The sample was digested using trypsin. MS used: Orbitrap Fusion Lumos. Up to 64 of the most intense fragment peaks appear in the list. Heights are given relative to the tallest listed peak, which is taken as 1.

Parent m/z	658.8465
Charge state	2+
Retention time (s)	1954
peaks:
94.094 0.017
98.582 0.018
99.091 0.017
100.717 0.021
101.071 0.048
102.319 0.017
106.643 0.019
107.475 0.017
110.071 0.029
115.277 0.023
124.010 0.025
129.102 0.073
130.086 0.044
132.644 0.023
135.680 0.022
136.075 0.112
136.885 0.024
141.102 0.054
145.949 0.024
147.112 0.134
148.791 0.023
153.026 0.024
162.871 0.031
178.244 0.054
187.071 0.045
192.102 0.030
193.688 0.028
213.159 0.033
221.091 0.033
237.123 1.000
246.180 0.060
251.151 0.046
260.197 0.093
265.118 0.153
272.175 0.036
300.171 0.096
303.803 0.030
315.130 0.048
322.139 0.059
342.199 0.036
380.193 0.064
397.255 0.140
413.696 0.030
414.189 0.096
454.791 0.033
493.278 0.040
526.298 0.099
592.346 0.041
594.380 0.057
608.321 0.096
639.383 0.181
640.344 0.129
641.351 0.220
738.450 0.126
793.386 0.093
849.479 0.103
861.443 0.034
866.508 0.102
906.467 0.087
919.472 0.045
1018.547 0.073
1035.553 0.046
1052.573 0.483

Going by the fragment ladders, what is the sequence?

From precursor m/z 658.8465 and charge 2+, the neutral mass comes to 1315.678 Da.

The y ladder begins at 19.018 (water plus a proton) and is read from the C-terminus:
y1 147.112: +128.094 = K
y2 260.197: +113.085 = L/I
y3 397.255: +137.058 = H
y4 526.298: +129.043 = E
y5 639.383: +113.085 = L/I
y6 738.450: +99.067 = V
y7 866.508: +128.058 = Q
y? 1052.573: +186.065 = a gap (could be W, or A + D, or E + G, in either order)
Interval from the last y ion to the full peptide (MH+): 264.11 = a gap (could be T + Y, in either order)

b ions, from the N-terminus, starting at a proton (1.007):
b2 265.118: +264.111 = a gap (could be T + Y, in either order)
b3 322.139: +57.021 = G

Joining the ladders at b 322.139 and y 866.508: 129.05 = E

Sequence with mass gaps: <gap 264.111>GEQVLEHLK. L is written for L/I.

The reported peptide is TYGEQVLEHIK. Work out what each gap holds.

- TY: calculated 264.111, observed 264.111
Whole peptide: calculated 1315.677 Da, measured 1315.678.

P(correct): 99%
Matched peaks: y(1) = 147.112 | y(2) = 260.197 | y(3) = 397.255 | y(4) = 526.298 | y(5) = 639.383 | y(6) = 738.450 | y(7) = 866.508 | y(9) = 1052.573 | y(10)^2 = 608.321 | b(2) = 265.118 | b(3) = 322.139 | y(1)-18 = 129.102 | y(1)-17 = 130.086 | y(7)-17 = 849.479 | y(9)-17 = 1035.553 | a(2) = 237.123 | internal GE = 187.071 | internal VL = 213.159 | internal YG = 221.091 | internal HI = 251.151 | internal GEQ = 315.130 | internal LEH = 380.193 | internal LEHI = 493.278 | immonium Q = 101.071 | immonium H = 110.071 | immonium Y = 136.075